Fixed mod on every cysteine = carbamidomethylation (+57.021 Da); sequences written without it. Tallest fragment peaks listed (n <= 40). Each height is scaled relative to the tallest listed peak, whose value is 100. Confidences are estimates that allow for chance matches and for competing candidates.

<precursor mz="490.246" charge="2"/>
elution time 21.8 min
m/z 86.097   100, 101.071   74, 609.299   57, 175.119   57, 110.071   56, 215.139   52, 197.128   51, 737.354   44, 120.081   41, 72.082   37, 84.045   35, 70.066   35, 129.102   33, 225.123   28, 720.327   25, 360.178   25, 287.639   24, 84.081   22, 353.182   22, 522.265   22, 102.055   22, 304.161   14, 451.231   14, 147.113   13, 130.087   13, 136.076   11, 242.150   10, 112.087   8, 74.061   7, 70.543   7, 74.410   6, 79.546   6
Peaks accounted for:
175.12  y1
304.16  y2
451.23  y3
522.27  y4
609.30  y5
737.35  y6
720.33  y6-NH3
360.18  y6-H2O++
225.12  b2-H2O
353.18  b3-H2O
102.06  a1
215.14  a2
242.15  internal-LQ
84.05  imm(E-H2O)
86.10  imm(L/I)
101.07  imm(Q)
112.09  imm(R-NH3)
120.08  imm(F)
Best match: ELQSAFER
Chance of being right: 0.99
Alternatives: -
Molecular formula: C42H66N12O15 | Monoisotopic mass: 978.4771 Da | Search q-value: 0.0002 | Organism: Caulobacter vibrioides | Stretches of unproven order: E1-L2

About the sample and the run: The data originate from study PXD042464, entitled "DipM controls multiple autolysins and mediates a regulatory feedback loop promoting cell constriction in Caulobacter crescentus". The sample analysed here came from Caulobacter vibrioides. Sample details: strain: NA1000 derivative; material: cells; extract: anti-FLAG co-immunoprecipitation after formaldehyde crosslinking. Proteins were subjected to digestion with trypsin. The spectra come from Q Exactive Plus, and fragmentation was by HCD.